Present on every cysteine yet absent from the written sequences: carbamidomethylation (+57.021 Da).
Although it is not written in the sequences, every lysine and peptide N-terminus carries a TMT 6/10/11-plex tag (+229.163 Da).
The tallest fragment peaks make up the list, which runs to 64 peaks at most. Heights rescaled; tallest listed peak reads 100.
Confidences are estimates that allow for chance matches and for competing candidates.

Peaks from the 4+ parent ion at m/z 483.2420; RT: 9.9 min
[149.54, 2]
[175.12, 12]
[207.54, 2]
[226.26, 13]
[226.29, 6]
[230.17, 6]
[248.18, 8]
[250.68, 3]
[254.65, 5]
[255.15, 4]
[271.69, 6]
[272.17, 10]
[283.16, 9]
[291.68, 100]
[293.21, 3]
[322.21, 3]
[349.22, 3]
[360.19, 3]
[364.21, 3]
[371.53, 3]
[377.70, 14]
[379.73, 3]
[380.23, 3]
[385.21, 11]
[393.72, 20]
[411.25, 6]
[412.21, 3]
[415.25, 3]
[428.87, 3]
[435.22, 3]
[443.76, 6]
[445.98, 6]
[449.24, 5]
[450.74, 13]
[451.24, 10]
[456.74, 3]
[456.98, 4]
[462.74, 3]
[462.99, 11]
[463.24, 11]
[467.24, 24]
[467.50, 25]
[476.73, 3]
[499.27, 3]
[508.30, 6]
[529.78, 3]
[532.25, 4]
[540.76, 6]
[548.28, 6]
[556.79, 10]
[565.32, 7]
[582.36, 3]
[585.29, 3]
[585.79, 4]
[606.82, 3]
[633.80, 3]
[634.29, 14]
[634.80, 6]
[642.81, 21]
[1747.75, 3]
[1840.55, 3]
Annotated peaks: {"175.12": "y1", "272.17": "y2", "291.68": "y5++", "377.70": "y7++", "435.22": "y8++", "271.69": "b2++", "393.72": "b4++", "411.25": "y3-NH3", "508.30": "y4-NH3", "254.65": "y4-NH3++", "565.32": "y5-NH3", "283.16": "y5-NH3++", "385.21": "b4-NH3++", "449.24": "b5-NH3++", "467.24": "parent-CH4SO++++", "230.17": "intact tag", "467.50": "parent-CH4SO++++ iso1"}
Putative peptide: RREDQM[Oxidation]DGDGPRPR
How sure: 0.99
Modified residues: oxidation on M6 | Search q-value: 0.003 | Protein match: Surfeit locus protein 2 (SURF2, Q15527) | Protein positions: 134-147 | Protein's organism: Homo sapiens | Measured neutral mass: 1928.939 Da | Order taken from the database: R1-R2, E3-D4, Q5-M6, G8-D9, G10-R12

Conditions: Species of origin: Homo sapiens. Sample conditions: strain: SaOS-2; material: osteosarcoma cells; tmt mix: MST4 overexpression and empty vector control, three replicates each. The protease here was trypsin. Instrument = Orbitrap Fusion; fragmentation = HCD.